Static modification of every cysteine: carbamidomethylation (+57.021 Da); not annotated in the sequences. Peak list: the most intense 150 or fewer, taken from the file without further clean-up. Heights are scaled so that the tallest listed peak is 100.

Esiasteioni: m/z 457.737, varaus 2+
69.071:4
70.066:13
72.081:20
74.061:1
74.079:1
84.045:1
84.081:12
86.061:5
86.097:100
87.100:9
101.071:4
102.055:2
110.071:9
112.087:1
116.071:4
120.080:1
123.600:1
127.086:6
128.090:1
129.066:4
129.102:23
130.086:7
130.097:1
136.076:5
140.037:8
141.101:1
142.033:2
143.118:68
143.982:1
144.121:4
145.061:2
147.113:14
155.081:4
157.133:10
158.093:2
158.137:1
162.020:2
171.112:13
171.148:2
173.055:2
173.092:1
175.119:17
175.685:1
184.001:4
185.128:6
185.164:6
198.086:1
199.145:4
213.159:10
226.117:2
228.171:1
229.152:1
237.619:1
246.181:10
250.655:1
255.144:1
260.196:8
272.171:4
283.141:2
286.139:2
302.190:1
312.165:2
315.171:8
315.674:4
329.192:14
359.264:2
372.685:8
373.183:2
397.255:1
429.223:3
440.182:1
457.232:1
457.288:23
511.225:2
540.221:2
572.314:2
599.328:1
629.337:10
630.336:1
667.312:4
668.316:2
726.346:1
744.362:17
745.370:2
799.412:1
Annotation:
* 175.119 = y1+ +R
* 272.171 = y2+ +P
* 329.192 = y3+ +G
* 572.314 = y5+ +DK
* 629.337 = y6+ +G
* 315.171 = y6++
* 744.362 = y7+ +D
* 372.685 = y7++
* 429.223 = y8++ +L
* 171.112 = b2+ +GL
* 286.139 = b3+ +D
* 158.093 = y1-NH3+
* 255.144 = y2-NH3+
* 312.165 = y3-NH3+
* 726.346 = y7-H2O+
* 143.118 = a2+
* 127.086 = internal GP-CO
* 145.061 = internal DG-CO
* 155.081 = internal GP
* 173.055 = internal DG
* 70.066 = Imm-P
* 84.081 = Imm-K-NH3
* 86.097 = Imm-L/I
* 112.087 = Imm-R-NH3
* 87.100 = Imm-L/I isotope
* 128.090 = internal GP-CO isotope
* 144.121 = a2+ isotope
* 315.674 = y6++ isotope
* 373.183 = y7++ isotope
* 630.336 = y6+ isotope
* 745.370 = y7+ isotope
Top candidate: GLDGDKGPR
How sure: confident
Competing matches: none found
Mods: none
Calculated monoisotopic mass: 913.4617 Da
Share of listed intensity explained: 59%
Backbone bonds with an ion: 7 of 8
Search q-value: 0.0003
Protein's organism: Homo sapiens
Measured neutral mass: 913.459 Da
Residues the ladder does not order: D5-K6

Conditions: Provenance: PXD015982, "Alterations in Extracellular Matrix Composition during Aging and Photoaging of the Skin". Source species: Homo sapiens. Sample conditions: material: skin, inner arm (sun-protected). Digestion was done with trypsin. MS/MS acquired on LTQ Orbitrap Velos.